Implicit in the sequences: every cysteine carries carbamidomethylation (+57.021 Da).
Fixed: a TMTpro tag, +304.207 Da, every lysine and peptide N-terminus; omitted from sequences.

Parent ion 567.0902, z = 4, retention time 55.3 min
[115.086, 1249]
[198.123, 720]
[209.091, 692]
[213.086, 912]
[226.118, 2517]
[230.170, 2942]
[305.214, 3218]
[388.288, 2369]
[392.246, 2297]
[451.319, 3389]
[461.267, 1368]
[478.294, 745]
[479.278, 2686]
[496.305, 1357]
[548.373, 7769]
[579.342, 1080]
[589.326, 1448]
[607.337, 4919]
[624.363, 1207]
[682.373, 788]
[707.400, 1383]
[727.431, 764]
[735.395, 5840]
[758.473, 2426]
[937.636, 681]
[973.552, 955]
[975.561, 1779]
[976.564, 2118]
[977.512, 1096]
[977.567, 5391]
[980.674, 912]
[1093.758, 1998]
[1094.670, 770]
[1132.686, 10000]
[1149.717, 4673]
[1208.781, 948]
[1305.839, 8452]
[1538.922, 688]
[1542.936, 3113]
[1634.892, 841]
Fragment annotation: 198.123: QP-28 internal | 213.086: PD internal | 226.118: QP internal | 305.214: cleaved tag | 392.246: b1 | 451.319: y1 | 461.267: b2-18 | 479.278: b2 | 548.373: y2 | 579.342: a3 | 589.326: b3-18 | 607.337: b3 | 707.400: a4 | 735.395: b4 | 758.473: PDLK internal | 980.674: y3 | 1093.758: y4 | 1208.781: y5 | 1305.839: y6
Peptide: SSQQPQPDLKPK, confident
Mods: only the fixed ones; Molecular formula: C82[13C]21H172N20[15N]6O29; Mass error: +0.3 ppm; Intensity explained: 55%; Bonds covered: 10 of 11; From protein: Cordon-bleu protein-like 1 (Cobll1, Q3UMF0); Location: 871-882; Measured neutral mass: 2264.332 Da; Residues the ladder does not order: P5-Q6

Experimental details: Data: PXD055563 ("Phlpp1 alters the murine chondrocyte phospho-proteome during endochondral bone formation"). Taxonomy: Mus musculus. Sample conditions: material: chondrocytes; extract: total protein (unenriched); fraction: 09. Enzyme used for proteolysis: trypsin. Spectra were acquired on Orbitrap Fusion Lumos.